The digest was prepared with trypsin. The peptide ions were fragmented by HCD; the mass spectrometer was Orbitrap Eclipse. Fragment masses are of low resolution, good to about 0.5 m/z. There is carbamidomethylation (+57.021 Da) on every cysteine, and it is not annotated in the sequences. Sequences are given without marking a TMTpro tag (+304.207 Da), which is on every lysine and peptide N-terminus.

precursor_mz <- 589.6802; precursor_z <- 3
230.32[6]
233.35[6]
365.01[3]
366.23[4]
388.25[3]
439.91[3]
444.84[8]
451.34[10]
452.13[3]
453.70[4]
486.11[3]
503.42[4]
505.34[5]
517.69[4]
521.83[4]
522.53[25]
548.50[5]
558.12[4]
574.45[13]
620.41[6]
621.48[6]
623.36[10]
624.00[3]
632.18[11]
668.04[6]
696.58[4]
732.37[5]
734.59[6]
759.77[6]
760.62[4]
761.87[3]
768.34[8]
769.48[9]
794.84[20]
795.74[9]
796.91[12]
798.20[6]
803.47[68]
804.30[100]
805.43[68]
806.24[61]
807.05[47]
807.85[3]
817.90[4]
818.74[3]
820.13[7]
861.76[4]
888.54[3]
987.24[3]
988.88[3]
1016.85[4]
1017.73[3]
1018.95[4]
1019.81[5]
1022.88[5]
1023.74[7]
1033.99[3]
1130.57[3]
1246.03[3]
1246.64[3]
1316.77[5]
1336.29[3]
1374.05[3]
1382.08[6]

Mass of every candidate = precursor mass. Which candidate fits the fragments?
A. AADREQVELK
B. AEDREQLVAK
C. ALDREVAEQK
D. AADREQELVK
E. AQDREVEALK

B, that is, AEDREQLVAK.

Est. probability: 99%
Fragment annotation: 451.34: y1 | 522.53: y2 | 620.41: b3 | 623.36: b8^2 | 632.18: y8^2 | 696.58: y9^2 | 734.59: y4 | 1316.77: b9